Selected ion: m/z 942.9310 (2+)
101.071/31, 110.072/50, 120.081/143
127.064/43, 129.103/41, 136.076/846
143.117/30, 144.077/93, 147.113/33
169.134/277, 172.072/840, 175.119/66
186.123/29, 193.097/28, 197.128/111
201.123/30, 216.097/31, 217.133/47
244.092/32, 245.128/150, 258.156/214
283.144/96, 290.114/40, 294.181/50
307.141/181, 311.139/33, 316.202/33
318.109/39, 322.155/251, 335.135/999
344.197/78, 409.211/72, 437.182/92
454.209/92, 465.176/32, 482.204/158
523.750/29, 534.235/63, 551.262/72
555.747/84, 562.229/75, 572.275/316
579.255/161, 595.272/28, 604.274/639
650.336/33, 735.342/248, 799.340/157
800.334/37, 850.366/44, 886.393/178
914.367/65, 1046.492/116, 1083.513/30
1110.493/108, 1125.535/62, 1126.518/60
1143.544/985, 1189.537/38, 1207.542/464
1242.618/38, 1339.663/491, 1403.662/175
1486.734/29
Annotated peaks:
  101.071 immonium Q
  120.081 immonium F
  136.076 immonium Y
  144.077 a2
  169.134 internal-PV-CO
  172.072 b2
  175.119 y1
  197.128 internal-PV
  216.097 internal-QD-CO
  217.133 internal-FP-CO
  244.092 internal-QD
  245.128 internal-FP
  258.156 y2-CH4SO
  283.144 internal-YF-CO
  294.181 internal-PVP
  307.141 a3
  311.139 internal-YF
  322.155 y2
  335.135 b3
  344.197 internal-FPV
  409.211 internal-PPVD
  437.182 y3
  454.209 a4
  482.204 b4
  523.750 y9-CH4SO++
  551.262 a5
  555.747 y9++
  572.275 y10-CH4SO++
  579.255 b5
  595.272 y10-H2O++
  604.274 y10++
  735.342 y6-CH4SO
  799.340 y6
  850.366 y7-CH4SO
  914.367 y7
  1046.492 y9-CH4SO
  1110.493 y9
  1143.544 y10-CH4SO
  1189.537 y10-H2O
  1207.542 y10
  1242.618 y11-CH4SO
  1339.663 y12-CH4SO
  1403.662 y12
  1486.734 y13-CH4SO
Ranking:
1. (cam)-GGYFPVPPVDSFQDM(ox)R (75%)
2. anything else (25%)
Precursor neutral mass: 1883.847 Da

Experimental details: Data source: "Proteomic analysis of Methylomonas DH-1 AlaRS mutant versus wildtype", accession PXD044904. The sample is from Methylomonas sp. Sample details: strain: DH-1; material: cells; medium: nitrate mineral salts medium with 20% methane. The proteins underwent trypsin digestion. Run on Q Exactive Plus, fragmented with HCD.